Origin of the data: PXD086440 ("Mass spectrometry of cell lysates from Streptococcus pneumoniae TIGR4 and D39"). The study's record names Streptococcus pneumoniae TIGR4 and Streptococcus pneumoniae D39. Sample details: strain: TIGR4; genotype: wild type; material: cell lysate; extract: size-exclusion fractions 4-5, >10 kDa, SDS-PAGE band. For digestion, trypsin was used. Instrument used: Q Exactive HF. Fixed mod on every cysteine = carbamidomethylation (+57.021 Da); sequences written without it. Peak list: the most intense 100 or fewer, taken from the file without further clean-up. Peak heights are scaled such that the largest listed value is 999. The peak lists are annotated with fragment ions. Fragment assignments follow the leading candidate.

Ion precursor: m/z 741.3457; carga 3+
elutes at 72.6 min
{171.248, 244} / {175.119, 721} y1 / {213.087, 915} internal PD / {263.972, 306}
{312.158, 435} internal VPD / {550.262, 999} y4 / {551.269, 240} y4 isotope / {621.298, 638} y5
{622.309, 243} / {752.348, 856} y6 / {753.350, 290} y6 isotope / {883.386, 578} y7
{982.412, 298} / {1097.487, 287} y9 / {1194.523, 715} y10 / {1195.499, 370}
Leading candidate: LSLDNQSGNVPDVMMAPYDR
How sure: 90%
Close rivals: n/a
Theoretical neutral mass: 2221.0144 Da; Precursor mass error: +0.4 ppm; Share of listed intensity explained: 82%; Backbone bonds with an ion: 7 of 19; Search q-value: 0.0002; Protein: Maltooligosaccharide ABC transporter solute-binding lipoprotein (malX, P59213); Observed mass: 2221.015 Da; Order taken from the database: L1-V10, D12-V13, P17-D19